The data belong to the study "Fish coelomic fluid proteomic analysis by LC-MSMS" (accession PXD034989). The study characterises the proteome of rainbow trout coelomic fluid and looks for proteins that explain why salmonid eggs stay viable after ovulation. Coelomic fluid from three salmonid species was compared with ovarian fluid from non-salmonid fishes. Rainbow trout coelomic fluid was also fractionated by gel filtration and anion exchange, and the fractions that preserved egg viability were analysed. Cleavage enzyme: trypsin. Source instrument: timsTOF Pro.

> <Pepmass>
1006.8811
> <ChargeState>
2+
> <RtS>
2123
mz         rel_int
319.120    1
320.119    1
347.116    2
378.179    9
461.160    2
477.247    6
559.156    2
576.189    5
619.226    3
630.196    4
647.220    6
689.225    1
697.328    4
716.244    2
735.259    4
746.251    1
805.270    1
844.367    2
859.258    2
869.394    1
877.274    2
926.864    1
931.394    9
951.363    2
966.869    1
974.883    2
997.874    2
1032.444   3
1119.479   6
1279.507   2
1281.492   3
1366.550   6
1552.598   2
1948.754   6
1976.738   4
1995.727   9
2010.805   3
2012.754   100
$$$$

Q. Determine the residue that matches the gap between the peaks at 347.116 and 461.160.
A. The gap equals 114.044 and corresponds to asparagine (N), which has a residue mass of 114.043.

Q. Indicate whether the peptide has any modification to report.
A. Affirmative: carbamidomethylation on C1, carbamidomethylation on C7, oxidation on M11 and carbamidomethylation on C15.

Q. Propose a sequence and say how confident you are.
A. C(+57.02)WNDASC(+57.02)STSM(+15.99)GYVC(+57.02)AK
Est. probability: 0.99

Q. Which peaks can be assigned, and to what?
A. y3+ (378.179); y4+ (477.247); y6+ (697.328); y7+ (844.367); y8+ (931.394); y9+ (1032.444); y10+ (1119.479); y11+ (1279.507); y12+ (1366.550); y14+ (1552.598); y16++ (926.864); b2+ (347.116); b3+ (461.160); b4+ (576.189); b5+ (647.220); b4-NH3+ (559.156); b5-NH3+ (630.196); b6-H2O+ (716.244); a2+ (319.120); a5+ (619.226); p-CH4SO++ (974.883); p-H2O++ (997.874); p+ (2012.754)